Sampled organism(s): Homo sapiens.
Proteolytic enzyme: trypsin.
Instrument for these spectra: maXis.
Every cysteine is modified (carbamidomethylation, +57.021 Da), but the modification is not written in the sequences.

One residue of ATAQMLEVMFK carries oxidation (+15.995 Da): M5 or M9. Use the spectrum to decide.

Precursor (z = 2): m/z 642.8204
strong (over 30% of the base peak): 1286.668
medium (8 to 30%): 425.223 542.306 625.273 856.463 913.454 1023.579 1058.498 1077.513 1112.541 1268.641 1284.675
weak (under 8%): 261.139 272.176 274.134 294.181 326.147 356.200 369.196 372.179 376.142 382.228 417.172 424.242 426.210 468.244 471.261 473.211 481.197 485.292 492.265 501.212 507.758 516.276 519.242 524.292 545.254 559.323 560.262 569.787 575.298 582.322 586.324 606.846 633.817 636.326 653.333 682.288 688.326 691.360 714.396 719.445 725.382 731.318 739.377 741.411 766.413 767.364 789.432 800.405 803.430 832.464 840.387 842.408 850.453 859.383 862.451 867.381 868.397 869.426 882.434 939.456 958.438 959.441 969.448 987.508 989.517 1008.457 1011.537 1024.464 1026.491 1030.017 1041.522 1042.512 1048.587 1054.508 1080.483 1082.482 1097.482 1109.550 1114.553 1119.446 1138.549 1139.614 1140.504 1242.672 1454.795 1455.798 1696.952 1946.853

The modification resides on M5; written in full, ATAQM[Oxidation]LEVMFK. What is seen for y3 at 425.223, y4 at 524.292 and y6 at 766.413 fits M5 and does not fit M9.

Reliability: 0.99
What each peak is: 294.18 = y2, 425.22 = y3, 501.21 = b5-H2O, 524.29 = y4, 633.82 = prec-H2O++, 653.33 = y5, 766.41 = y6, 842.41 = b8-H2O, 913.45 = y7, 1041.52 = y8, 1112.54 = y9, 1138.55 = b10